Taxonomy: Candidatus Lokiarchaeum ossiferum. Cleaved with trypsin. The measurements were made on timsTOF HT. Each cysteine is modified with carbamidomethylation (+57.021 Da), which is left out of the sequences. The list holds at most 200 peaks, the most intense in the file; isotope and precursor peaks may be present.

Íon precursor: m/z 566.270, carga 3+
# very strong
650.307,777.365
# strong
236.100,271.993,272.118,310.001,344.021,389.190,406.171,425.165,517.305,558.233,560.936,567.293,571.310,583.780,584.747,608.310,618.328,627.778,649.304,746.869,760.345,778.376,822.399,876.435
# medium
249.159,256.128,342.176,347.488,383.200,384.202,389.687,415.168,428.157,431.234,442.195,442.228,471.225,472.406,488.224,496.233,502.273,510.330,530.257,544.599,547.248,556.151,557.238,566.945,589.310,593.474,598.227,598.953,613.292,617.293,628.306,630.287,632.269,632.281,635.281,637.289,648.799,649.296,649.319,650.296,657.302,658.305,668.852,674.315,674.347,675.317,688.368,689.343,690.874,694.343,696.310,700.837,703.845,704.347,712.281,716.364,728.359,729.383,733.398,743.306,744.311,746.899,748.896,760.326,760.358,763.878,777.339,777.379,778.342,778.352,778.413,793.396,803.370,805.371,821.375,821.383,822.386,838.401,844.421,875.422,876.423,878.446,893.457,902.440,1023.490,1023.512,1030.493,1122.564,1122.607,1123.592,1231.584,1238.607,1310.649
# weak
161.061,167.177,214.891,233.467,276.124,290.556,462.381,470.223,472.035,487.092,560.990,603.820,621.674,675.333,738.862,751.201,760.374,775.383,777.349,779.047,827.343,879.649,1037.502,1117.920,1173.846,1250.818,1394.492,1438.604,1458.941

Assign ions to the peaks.
| m/z | ion |
|---|---|
| 256.128 | internal-SPA |
| 389.190 | b4 |
| 431.234 | y3 |
| 530.257 | internal-PADVF |
| 557.238 | b6-H2O |
| 632.281 | y4-NH3 |
| 649.304 | y4 |
| 674.315 | b7 |
| 675.317 | b7 M+1 |
| 694.343 | y11-H2O++ |
| 746.869 | y12++ |
| 760.345 | y5-NH3 |
| 777.365 | y5 |
| 803.370 | b8-H2O |
| 821.383 | b8 |
| 822.386 | b8 M+1 |
| 876.435 | y6 |
| 902.440 | b9-H2O |
| 1023.490 | y7 |
| 1030.493 | b10-H2O |
| 1122.564 | y8 |

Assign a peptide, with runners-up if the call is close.
  GFSPADVFVQW(diox)QQR (confidence 0.90)

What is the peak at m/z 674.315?
Peak at m/z 674.315, assigned b7: the first 7 residues (GFSPADV), charge 1+.

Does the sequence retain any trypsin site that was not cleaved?
None were missed.